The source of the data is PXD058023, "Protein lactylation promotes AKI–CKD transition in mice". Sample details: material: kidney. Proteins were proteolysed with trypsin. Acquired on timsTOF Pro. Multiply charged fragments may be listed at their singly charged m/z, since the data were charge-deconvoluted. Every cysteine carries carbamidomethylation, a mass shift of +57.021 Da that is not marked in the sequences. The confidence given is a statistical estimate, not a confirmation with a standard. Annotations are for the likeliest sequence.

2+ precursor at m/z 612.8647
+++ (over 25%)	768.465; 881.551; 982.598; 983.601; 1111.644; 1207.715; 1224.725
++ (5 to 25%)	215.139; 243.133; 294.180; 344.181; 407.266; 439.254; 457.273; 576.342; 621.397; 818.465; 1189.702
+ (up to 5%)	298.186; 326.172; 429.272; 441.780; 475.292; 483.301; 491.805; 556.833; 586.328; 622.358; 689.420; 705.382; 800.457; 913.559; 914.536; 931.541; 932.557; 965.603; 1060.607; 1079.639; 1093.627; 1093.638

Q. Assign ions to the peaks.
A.
- 294.180: y2 +FK
- 407.266: y3 +I
- 621.397: y4 +K[hydroxyisobutyryl]
- 768.465: y5 +F
- 881.551: y6 +L
- 982.598: y7 +T
- 491.805: y7++
- 1111.644: y8 +E
- 243.133: b2 +LE
- 344.181: b3 +T
- 457.273: b4 +L
- 818.465: b6 +FK[hydroxyisobutyryl]
- 931.541: b7 +I
- 1093.627: y8-H2O
- 326.172: b3-H2O
- 439.254: b4-H2O
- 586.328: b5-H2O
- 800.457: b6-H2O
- 914.536: b7-NH3
- 1060.607: b8-H2O
- 215.139: a2
- 429.272: a4
- 1224.725: p
- 475.292: int(LFK[hydroxyisobutyryl])
- 576.342: int(TLFK[hydroxyisobutyryl])
- 622.358: int(FK[hydroxyisobutyryl]IF)

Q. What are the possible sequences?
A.
#1 LETLFK[hydroxyisobutyryl]IFK, 90%